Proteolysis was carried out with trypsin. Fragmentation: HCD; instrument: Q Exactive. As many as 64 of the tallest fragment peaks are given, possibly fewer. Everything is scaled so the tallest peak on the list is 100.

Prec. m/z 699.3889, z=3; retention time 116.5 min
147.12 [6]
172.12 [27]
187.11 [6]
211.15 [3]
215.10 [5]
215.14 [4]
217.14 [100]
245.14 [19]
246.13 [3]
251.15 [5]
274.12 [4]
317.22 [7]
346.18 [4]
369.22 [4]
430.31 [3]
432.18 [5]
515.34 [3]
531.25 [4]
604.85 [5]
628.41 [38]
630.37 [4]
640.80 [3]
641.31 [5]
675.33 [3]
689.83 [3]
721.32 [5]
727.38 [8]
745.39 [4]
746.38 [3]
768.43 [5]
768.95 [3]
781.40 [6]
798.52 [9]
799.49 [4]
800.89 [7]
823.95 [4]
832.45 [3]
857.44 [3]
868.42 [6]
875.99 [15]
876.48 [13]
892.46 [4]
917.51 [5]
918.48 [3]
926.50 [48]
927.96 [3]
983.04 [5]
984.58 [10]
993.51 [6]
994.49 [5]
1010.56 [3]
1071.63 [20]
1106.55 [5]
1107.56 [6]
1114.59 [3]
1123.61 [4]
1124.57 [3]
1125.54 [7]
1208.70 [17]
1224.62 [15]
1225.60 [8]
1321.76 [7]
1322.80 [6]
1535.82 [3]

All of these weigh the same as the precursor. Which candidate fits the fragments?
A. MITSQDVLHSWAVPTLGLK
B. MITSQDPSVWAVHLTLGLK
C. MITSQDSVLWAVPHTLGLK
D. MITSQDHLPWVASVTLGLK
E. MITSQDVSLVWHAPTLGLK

Option: A; peptide: MITSQDVLHSWAVPTLGLK. For the b and y ions, the match counts are 16 for A, 9 for B, 9 for C, 9 for D and 11 for E.

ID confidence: firm
Peaks accounted for: 217.14 = a2, 926.50 = y17(2+), 628.41 = y6, 1071.63 = y10, 245.14 = b2, 1208.70 = y11, 875.99 = y16(2+), 984.58 = y9, 798.52 = y8, 1321.76 = y12, 317.22 = y3, 147.12 = y1, 983.04 = y18(2+), 917.51 = y17-H2O(2+), 604.85 = y11(2+), 641.31 = b11-NH3(2+), 432.18 = internal TSQD, 251.15 = internal LH, 768.43 = y14(2+), 369.22 = internal AVPT, 215.14 = internal IT, 274.12 = internal SW, 346.18 = b3, 823.95 = y15-NH3(2+), 832.45 = y15(2+), 640.80 = b11-H2O(2+), 430.31 = y4